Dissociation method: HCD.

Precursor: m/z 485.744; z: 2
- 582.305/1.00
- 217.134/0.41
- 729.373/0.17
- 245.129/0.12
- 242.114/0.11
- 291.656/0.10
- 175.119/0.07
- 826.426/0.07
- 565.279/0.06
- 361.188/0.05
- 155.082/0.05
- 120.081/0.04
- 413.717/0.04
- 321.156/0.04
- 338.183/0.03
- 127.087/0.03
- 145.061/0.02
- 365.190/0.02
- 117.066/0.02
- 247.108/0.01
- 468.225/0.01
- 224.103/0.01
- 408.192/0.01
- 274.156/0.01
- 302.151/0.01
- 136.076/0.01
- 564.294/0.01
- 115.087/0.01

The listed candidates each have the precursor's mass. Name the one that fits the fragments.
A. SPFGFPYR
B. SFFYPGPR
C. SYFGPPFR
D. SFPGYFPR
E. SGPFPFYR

Selected: E, SGPFPFYR.

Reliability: 99%
Peaks accounted for: y(1) = 175.119, y(2) = 338.183, y(4) = 582.305, y(4) 2+ = 291.656, y(5) = 729.373, y(5) 2+ = 365.190, y(6) = 826.426, y(6) 2+ = 413.717, b(2) = 145.061, b(3) = 242.114, y(2)-NH3 = 321.156, y(4)-H2O = 564.294, y(4)-NH3 = 565.279, b(3)-H2O = 224.103, b(5)-H2O = 468.225, a(2) = 117.066, int(GP-CO) = 127.087, int(GP) = 155.082, int(PF-CO) = 217.134, int(PF) = 245.129, int(GPF) = 302.151, int(PFY) = 408.192, imm. F = 120.081, imm. Y = 136.076